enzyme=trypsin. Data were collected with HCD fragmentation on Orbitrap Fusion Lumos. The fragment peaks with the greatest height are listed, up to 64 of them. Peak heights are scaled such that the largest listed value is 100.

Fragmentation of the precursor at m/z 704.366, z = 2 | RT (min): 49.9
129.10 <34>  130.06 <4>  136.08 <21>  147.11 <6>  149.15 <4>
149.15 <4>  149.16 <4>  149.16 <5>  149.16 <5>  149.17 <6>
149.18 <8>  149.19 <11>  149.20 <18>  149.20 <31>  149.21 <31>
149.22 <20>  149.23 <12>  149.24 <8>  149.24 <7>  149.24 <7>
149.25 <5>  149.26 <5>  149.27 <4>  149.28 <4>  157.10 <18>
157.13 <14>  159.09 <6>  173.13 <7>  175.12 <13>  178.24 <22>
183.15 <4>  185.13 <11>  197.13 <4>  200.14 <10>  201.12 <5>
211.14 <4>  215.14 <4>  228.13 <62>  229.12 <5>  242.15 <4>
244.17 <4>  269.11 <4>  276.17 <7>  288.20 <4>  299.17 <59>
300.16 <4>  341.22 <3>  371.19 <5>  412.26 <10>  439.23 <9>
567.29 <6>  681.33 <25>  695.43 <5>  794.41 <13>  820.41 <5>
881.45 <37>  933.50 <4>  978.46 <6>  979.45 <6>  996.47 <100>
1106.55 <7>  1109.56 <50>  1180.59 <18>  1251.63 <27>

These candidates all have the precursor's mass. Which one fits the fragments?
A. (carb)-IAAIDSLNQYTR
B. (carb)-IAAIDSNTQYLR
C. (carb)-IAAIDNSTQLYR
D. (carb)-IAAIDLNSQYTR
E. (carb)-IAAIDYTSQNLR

Answer A: (carb)-IAAIDSLNQYTR. The matched b and y ions number 15 for A, 12 for B, 10 for C, 13 for D and 11 for E.

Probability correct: 85%
Annotation: 129.10 -> a1, 136.08 -> Imm-Y, 157.10 -> b1, 157.13 -> internal AI-CO, 173.13 -> internal SL-CO, 175.12 -> y1, 185.13 -> internal AI, 200.14 -> a2, 201.12 -> internal SL, 228.13 -> b2, 229.12 -> internal ID, 276.17 -> y2, 299.17 -> b3, 300.16 -> internal AID, 371.19 -> internal AAID, 412.26 -> b4, 439.23 -> y3, 567.29 -> y4, 681.33 -> y5, 794.41 -> y6, 881.45 -> y7, 978.46 -> y8-H2O, 979.45 -> y8-NH3, 996.47 -> y8, 1109.56 -> y9, 1180.59 -> y10, 1251.63 -> y11